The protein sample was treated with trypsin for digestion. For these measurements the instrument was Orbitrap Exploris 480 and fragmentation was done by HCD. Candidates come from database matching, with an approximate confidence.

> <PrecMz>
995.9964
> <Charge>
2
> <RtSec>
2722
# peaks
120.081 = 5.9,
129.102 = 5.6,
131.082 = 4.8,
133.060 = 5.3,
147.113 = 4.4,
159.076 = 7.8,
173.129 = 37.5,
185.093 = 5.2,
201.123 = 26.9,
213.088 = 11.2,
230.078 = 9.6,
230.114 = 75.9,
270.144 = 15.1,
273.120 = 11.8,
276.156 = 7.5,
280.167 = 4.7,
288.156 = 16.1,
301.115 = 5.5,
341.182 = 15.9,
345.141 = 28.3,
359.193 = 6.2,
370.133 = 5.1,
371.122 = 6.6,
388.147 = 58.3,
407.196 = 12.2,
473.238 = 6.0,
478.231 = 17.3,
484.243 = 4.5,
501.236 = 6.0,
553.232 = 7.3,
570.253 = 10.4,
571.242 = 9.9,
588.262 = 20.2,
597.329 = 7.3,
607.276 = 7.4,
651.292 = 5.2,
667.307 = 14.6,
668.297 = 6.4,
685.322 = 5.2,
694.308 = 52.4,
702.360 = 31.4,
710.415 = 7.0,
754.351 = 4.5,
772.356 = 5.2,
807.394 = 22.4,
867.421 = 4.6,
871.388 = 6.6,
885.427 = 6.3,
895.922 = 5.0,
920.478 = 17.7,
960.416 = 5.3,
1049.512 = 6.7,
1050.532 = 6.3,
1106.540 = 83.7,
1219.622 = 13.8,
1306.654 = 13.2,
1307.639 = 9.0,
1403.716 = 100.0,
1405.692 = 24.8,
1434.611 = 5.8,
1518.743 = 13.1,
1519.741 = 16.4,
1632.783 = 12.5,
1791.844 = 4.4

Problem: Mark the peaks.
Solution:
* 147.113 = y1
* 276.156 = y2
* 407.196 = y3
* 478.231 = y4
* 607.276 = y5
* 694.308 = y6
* 807.394 = y7
* 920.478 = y8
* 1049.512 = y9
* 1106.540 = y10
* 1219.622 = y11
* 1306.654 = y12
* 1403.716 = y13
* 702.360 = y13^2
* 1518.743 = y14
* 1632.783 = y15
* 895.922 = y17^2
* 201.123 = b2
* 288.156 = b3
* 359.193 = b4
* 473.238 = b5
* 588.262 = b6
* 685.322 = b7
* 772.356 = b8
* 885.427 = b9
* 129.102 = y1-H2O
* 270.144 = b3-H2O
* 341.182 = b4-H2O
* 570.253 = b6-H2O
* 571.242 = b6-NH3
* 667.307 = b7-H2O
* 668.297 = b7-NH3
* 867.421 = b9-H2O
* 173.129 = a2
* 131.082 = int SA-CO
* 159.076 = int SA
* 185.093 = int PS
* 213.088 = int DP
* 230.078 = int ND
* 273.120 = int SAN
* 301.115 = int AND
* 388.147 = int SAND
* 484.243 = int PSIGE
* 597.329 = int PSIGEL
* 1519.741 = y14+i

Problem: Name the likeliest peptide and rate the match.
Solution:
1. SISANDPSIGELISEAMEK | highly likely, 90%

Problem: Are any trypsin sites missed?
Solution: It has none.

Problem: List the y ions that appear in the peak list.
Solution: y1, y2, y3, y4, y5, y6, y7, y8, y9, y10, y11, y12, y13, y14, y15 and y17.